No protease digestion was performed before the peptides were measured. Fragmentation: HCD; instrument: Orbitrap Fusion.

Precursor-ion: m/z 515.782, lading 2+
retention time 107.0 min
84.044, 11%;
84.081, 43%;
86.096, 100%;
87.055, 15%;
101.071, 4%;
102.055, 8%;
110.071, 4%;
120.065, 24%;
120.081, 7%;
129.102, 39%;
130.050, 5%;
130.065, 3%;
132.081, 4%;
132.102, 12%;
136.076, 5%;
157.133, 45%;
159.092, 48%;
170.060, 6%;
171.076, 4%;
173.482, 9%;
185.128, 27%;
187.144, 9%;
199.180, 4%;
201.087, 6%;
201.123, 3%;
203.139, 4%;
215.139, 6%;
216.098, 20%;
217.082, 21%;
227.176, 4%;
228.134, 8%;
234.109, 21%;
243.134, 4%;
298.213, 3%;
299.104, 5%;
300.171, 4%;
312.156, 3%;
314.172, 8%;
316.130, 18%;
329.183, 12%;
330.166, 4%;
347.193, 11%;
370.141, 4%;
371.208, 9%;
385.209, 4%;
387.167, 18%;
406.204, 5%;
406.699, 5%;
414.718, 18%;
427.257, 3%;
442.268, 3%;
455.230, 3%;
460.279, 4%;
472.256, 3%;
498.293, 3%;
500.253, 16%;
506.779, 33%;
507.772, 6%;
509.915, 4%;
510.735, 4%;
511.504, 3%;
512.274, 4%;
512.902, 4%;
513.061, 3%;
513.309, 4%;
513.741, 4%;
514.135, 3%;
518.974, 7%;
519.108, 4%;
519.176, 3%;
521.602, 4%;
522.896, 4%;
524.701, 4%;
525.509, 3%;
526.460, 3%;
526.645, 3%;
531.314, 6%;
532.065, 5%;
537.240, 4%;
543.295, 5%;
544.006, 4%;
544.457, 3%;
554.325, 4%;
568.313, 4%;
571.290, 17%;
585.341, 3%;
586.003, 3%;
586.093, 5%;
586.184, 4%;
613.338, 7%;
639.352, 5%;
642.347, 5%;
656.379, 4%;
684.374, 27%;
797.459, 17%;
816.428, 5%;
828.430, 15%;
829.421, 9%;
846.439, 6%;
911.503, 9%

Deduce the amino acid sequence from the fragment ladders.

With a charge of 2+, the precursor at m/z 515.782 amounts to 1029.549 Da as a neutral molecule.

Starting from water plus a proton (19.018), the y series reads from the C-terminus:
y1 120.065: +101.047 = T
y2 234.109: +114.044 = N
y3 347.193: +113.084 = L/I
y4 460.279: +113.086 = L/I
y5 531.314: +71.035 = A
y7 846.439: +315.125 = tentatively E + W, order unknown
Spacing between the final y ion and MH+: 184.12 = tentatively A + L/I, order unknown

b series, reading in from the N-terminus, initial value a proton (1.007):
b2 185.128: +184.121 = tentatively A + L/I, order unknown
b3 371.208: +186.080 = W
b4 500.253: +129.045 = E
b5 571.290: +71.037 = A
b6 684.374: +113.084 = L/I
b7 797.459: +113.085 = L/I
b8 911.503: +114.044 = N
Final b -> MH+ less water: 101.04 = T

Together the steps give [gap 184.121]WEALLNT, with each open stretch written as its mass. Read L as L or I.

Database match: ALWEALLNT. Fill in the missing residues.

AL accounts for the 184.121 gap (calc. 184.121).
Its calculated mass is 1029.549 Da, and the precursor gives 1029.549.

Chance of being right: 0.99
Assignments: 120.065 y1 | 234.109 y2 | 347.193 y3 | 460.279 y4 | 531.314 y5 | 846.439 y7 | 185.128 b2 | 371.208 b3 | 500.253 b4 | 571.290 b5 | 684.374 b6 | 797.459 b7 | 911.503 b8 | 102.055 y1-H2O | 216.098 y2-H2O | 217.082 y2-NH3 | 329.183 y3-H2O | 330.166 y3-NH3 | 442.268 y4-H2O | 513.309 y5-H2O | 642.347 y6-H2O | 828.430 y7-H2O | 829.421 y7-NH3 | 157.133 a2 | 472.256 a4 | 543.295 a5 | 656.379 a6 | 506.779 precursor-H2O^2+ | 199.180 int(LL-CO) | 201.087 int(EA) | 227.176 int(LL) | 228.134 int(LN) | 298.213 int(ALL) | 300.171 int(LW) | 314.172 int(EAL) | 316.130 int(WE) | 387.167 int(WEA) | 427.257 int(EALL) | 84.044 E-H2O immonium | 86.096 L/I immonium | 87.055 N immonium | 159.092 W immonium